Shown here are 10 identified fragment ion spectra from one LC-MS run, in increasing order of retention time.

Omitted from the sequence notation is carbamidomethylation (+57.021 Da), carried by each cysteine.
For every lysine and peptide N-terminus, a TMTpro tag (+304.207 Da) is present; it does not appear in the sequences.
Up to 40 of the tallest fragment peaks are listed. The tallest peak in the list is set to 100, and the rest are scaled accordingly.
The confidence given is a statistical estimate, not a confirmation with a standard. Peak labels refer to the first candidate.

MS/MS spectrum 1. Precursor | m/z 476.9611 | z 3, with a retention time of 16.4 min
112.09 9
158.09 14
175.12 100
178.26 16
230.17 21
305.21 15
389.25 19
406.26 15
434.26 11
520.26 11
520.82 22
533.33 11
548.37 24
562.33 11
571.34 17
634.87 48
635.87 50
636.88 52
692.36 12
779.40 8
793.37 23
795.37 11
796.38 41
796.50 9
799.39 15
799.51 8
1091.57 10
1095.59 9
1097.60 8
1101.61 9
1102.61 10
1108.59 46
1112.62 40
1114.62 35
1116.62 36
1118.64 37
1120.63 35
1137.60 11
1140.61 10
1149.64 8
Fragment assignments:
175.12,y1
389.25,y3
692.36,y6
520.82,b4++
571.34,b5++
158.09,y1-NH3
562.33,b5-H2O++
112.09,imm. R-NH3
305.21,whole tag
What it could be: {"KSSETLR": 0.98}
Modifications: only the fixed ones
Formula: C49[13C]14H111N13[15N]4O19
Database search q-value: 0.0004
Protein match: 2',3'-cyclic-nucleotide 3'-phosphodiesterase (Cnp, P16330)

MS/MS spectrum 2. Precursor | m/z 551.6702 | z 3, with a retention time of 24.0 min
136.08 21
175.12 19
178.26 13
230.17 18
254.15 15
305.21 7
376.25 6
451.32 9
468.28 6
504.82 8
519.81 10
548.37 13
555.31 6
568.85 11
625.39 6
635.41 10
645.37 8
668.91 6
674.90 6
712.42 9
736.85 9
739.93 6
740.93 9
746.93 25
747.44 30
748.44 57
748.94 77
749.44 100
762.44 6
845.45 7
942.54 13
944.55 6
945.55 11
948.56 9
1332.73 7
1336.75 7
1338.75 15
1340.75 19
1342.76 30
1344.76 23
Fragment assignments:
175.12,y1
645.37,y6
845.45,y8
376.25,b1
504.82,b4++
568.85,b5++
625.39,b6++
668.91,b7++
739.93,b9++
305.21,whole tag
What it could be: {"AKAEQLSAAR": 0.90}
Modifications: only the fixed ones
Formula: C59[13C]14H127N17[15N]4O21
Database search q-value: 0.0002
Protein match: Spectrin beta chain, erythrocytic (Sptb, P15508)

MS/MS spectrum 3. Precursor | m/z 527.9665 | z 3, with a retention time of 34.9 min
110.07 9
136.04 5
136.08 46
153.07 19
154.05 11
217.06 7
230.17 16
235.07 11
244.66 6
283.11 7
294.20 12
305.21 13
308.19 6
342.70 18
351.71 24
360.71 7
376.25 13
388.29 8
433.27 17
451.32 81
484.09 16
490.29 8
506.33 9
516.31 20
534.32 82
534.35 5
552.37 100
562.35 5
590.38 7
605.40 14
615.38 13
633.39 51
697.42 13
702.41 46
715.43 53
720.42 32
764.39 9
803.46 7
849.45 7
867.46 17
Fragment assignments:
451.32,y1
552.37,y2
715.43,y3
376.25,b1
433.27,b2
534.32,b3
633.39,b4
720.42,b5
867.46,b6
534.35,y2-H2O
697.42,y3-H2O
516.31,b3-H2O
615.38,b4-H2O
702.41,b5-H2O
803.46,b6-CH4SO
849.45,b6-H2O
506.33,a3
605.40,a4
217.06,internal SM(ox)-H2O
235.07,internal SM(ox)
136.08,imm. Y
305.21,whole tag
What it could be: {"AGTVSM(ox)YTK": 0.99}
Modifications: oxidation on M6
Formula: C57[13C]14H118N12[15N]4O21S
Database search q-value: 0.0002
Protein match: NAD(P) transhydrogenase, mitochondrial (Nnt, Q61941)

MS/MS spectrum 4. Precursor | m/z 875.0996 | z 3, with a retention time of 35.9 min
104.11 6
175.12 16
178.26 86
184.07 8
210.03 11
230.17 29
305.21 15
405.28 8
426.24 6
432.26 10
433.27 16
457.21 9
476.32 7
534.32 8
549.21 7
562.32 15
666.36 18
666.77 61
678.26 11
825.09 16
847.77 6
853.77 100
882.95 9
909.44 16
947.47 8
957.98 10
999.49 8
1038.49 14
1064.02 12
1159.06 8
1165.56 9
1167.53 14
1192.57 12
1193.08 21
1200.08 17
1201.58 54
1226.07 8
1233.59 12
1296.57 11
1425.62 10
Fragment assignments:
175.12,y1
432.26,y4
666.36,y6
909.44,y8
1038.49,y9
1167.53,y10
1296.57,y11
1425.62,y12
957.98,y14++
433.27,b1
562.32,b2
405.28,a1
534.32,a2
853.77,prec-CH4SO+++
305.21,whole tag
What it could be: {"QEM(ox)GKEEEENESFGLSR": 0.99}
Modifications: oxidation on M3
Formula: C97[13C]14H177N25[15N]4O41S
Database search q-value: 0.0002
Protein match: Nexilin (Nexn, Q7TPW1)

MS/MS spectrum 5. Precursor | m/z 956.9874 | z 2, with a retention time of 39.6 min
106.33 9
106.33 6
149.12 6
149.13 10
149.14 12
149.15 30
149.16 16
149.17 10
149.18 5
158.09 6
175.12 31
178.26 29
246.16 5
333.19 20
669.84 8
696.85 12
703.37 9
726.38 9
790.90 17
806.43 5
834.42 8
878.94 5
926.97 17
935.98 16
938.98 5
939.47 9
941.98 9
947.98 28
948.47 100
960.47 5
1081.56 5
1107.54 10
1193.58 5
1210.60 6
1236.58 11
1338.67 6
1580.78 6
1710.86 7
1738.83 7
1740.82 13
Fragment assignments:
175.12,y1
246.16,y2
333.19,y3
703.37,y6
960.47,y8
1107.54,y9
1236.58,y10
696.85,y11++
806.43,b4
1081.56,b6
1210.60,b7
1338.67,b8
669.84,b8++
726.38,b9++
1580.78,b10
790.90,b10++
834.42,b11++
158.09,y1-NH3
1193.58,b7-NH3
947.98,prec-H2O++
948.47,prec-NH3++
What it could be: {"SEREFQEQLESAR": 0.99}
Modifications: only the fixed ones
Formula: C74[13C]7H130N22[15N]2O29
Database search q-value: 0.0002
Protein match: Methylcrotonoyl-CoA carboxylase subunit alpha, mitochondrial (Mccc1, Q99MR8)

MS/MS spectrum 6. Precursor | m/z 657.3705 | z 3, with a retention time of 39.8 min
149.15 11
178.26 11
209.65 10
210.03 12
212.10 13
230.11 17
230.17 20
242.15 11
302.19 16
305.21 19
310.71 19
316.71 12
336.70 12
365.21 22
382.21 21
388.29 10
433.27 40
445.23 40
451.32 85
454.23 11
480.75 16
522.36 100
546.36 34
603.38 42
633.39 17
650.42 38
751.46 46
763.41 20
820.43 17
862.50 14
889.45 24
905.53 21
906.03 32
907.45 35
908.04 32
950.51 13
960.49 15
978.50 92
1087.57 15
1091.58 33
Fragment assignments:
451.32,y1
522.36,y2
650.42,y3
751.46,y4
433.27,b1
546.36,b2
603.38,b3
763.41,b4
820.43,b5
978.50,b7
1091.58,b8
633.39,y3-NH3
862.50,y5-NH3
889.45,b6-H2O
960.49,b7-H2O
950.51,a7
212.10,internal QT-H2O
230.11,internal QT
242.15,internal LQ
305.21,whole tag
What it could be: {"QLGCGSALQTQAK": 0.99}
Modifications: only the fixed ones
Formula: C71[13C]14H146N20[15N]4O26S
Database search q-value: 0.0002
Protein match: Scavenger receptor cysteine-rich type 1 protein M130 (Cd163, Q2VLH6)

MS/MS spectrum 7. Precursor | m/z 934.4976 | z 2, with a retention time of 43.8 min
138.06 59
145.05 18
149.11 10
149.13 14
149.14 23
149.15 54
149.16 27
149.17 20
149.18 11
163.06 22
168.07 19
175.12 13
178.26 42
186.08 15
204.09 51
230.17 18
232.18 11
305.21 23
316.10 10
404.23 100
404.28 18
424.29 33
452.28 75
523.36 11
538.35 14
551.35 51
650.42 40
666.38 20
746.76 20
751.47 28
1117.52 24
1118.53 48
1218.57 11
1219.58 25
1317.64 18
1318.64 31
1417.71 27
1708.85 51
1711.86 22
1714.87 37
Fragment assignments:
175.12,y1
404.23,y4
1117.52,y12
1218.57,y13
1317.64,y14
452.28,b1
551.35,b2
650.42,b3
751.47,b4
424.29,a1
523.36,a2
305.21,whole tag
What it could be: {"FVVTPAQSGTGDAGTR": 0.90}
Modifications: only the fixed ones
Formula: C74[13C]7H131N21[15N]2O27
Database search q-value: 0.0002
Protein match: Amino acid permease/ SLC12A domain-containing protein (Q8C6Y2)

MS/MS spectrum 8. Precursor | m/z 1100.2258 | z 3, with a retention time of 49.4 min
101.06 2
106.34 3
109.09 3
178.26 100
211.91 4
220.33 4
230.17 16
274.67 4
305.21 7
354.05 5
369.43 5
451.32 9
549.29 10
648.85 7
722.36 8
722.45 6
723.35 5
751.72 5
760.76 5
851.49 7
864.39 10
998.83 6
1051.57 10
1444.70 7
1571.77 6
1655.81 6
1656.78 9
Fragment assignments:
451.32,y1
722.45,y3
851.49,y4
1051.57,y6
722.36,y9++
549.29,b2
864.39,b5
648.85,b6++
274.67,y2-H2O++
305.21,whole tag
What it could be: {"EDAEDKVTFPDNYDAEERDK": 0.90}
Modifications: only the fixed ones
Formula: C124[13C]21H223N29[15N]6O51
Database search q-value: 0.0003
Protein match: Inactive ADP-ribosyltransferase ARH2 (Adprhl1, Q8BGK2)

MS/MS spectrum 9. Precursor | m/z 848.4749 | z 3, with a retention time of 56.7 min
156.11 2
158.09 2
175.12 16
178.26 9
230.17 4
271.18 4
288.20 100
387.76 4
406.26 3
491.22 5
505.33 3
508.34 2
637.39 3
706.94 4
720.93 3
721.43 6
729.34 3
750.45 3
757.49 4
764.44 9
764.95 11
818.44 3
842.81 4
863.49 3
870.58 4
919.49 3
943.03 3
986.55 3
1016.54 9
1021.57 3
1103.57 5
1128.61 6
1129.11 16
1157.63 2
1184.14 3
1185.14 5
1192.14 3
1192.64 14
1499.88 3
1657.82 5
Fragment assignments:
175.12,y1
288.20,y2
818.44,y8
919.49,y9
1016.54,y10
1103.57,y11
406.26,b1
505.33,b2
387.76,b4++
720.93,b12++
764.44,b13++
863.49,b15++
1021.57,b19++
1128.61,b21++
158.09,y1-NH3
271.18,y2-NH3
757.49,b4-NH3
870.58,b5-NH3
721.43,b12++ isotope
764.95,b13++ isotope
1129.11,b21++ isotope
What it could be: {"TVIRLPSGSGPASPTTGSAVDIR": 0.90}
Modifications: only the fixed ones
Formula: C103[13C]7H188N30[15N]2O36
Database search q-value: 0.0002
Protein match: AHNAK nucleoprotein (Ahnak, E9Q616)

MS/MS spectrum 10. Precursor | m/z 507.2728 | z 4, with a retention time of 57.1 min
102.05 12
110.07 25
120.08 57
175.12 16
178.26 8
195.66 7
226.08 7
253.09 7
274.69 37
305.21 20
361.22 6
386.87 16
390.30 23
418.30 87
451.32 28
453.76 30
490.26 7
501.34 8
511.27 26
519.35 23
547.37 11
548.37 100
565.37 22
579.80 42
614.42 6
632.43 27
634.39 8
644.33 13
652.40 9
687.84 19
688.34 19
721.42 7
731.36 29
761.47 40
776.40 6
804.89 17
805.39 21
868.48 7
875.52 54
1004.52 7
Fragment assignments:
175.12,y1
361.22,y3
490.26,y4
453.76,y7++
511.27,y8++
579.80,y9++
386.87,y9+++
644.33,y10++
687.84,y11++
731.36,y12++
804.89,y13++
418.30,b1
565.37,b2
652.40,b3
868.48,b5
776.40,y6-NH3
1004.52,y8-NH3
634.39,b3-H2O
721.42,b4-H2O
390.30,a1
253.09,internal HD
102.05,imm. E
110.07,imm. H
120.08,imm. F
305.21,whole tag
688.34,y11++ isotope
805.39,y13++ isotope
What it could be: {"IFSSEHDIFRESVR": 0.99}
Modifications: only the fixed ones
Formula: C84[13C]7H141N23[15N]2O27
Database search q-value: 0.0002
Protein match: Long-chain specific acyl-CoA dehydrogenase, mitochondrial (Acadl, P51174)

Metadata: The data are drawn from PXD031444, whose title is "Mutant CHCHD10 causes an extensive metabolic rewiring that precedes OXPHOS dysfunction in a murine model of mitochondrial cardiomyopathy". The sample is from Mus musculus. Sample details: material: heart. Peptides were produced with trypsin as the protease. Run on Orbitrap Fusion Lumos, fragmented with HCD.